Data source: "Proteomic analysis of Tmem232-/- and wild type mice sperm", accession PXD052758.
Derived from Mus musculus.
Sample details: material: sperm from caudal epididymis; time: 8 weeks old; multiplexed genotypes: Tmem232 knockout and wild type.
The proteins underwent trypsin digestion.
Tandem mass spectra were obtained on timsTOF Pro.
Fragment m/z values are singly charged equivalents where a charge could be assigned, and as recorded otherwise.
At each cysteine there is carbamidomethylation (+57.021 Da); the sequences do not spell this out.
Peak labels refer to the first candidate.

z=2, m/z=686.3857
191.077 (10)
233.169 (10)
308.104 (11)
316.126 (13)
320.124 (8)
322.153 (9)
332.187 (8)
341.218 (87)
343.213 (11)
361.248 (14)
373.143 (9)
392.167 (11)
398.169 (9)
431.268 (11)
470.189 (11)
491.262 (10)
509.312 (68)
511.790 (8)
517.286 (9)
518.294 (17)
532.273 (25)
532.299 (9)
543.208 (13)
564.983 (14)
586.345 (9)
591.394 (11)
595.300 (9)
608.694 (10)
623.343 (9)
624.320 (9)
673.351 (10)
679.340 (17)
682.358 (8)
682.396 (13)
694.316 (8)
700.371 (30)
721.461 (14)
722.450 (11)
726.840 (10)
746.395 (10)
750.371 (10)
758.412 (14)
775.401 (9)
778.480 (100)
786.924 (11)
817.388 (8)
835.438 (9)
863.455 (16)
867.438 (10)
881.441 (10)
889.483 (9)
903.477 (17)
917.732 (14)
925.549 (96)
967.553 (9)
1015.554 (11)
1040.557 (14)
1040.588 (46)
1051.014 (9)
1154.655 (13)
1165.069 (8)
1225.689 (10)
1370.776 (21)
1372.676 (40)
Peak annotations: 341.218 y3; 509.312 y5; 721.461 y7; 778.480 y8; 925.549 y9; 511.790 y10-H2O^2+; 320.124 int DFG
First choice: FALDFGLVPAPPK
Confidence: almost certain, 99%
Mods: none
Precursor mass error: -2.2 ppm
Intensity explained: 35%
Protein: Trans-L-3-hydroxyproline dehydratase (L3hypdh, Q9CXA2)
Position in protein: 114-126
Observed mass: 1370.757 Da